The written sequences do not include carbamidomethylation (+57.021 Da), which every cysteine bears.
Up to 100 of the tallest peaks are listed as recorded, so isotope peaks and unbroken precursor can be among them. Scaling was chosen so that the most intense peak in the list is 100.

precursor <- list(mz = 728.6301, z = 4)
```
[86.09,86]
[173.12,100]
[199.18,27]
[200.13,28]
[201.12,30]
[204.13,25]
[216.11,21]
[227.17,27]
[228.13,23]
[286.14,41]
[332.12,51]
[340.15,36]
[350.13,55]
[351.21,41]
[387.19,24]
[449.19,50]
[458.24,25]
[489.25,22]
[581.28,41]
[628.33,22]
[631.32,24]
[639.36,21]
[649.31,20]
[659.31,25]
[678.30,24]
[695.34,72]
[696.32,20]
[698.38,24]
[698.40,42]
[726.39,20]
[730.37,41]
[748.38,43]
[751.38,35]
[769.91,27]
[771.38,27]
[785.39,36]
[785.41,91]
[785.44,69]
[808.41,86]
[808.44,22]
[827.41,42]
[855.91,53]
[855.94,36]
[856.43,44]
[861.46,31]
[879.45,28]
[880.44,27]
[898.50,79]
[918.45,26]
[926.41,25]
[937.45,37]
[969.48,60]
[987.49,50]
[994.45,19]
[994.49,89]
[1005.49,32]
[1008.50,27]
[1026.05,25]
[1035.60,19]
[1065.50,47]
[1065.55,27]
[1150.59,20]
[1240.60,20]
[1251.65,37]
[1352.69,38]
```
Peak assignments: 698.40: y7+, 785.41: y8+, 898.50: y9+, 1150.59: y11+, 1251.65: y12+, 1352.69: y13+, 726.39: y14++, 769.91: y15++, 827.41: y16++, 855.91: y17++, 969.48: y19++, 1026.05: y20++, 201.12: b2+, 649.31: b6+, 748.38: b7+, 861.46: b8+, 730.37: b7-H2O+, 286.14: int(VDA), 350.13: int(DAY), 86.09: imm(L/I)
Likeliest peptide: SIVDAYVLLNLGDSVTTDHISPAGNIAR
Confidence: 90%
Could also be: -
Modified residues: none
Calculated monoisotopic mass: 2910.5087 Da
Error: -6.0 ppm
Bond coverage: 15 of 27
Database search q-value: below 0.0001
Observed mass: 2910.491 Da

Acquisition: The sample material stems from Homo sapiens. Proteolysis was carried out with trypsin. Measurements were performed with TripleTOF 5600 as the instrument.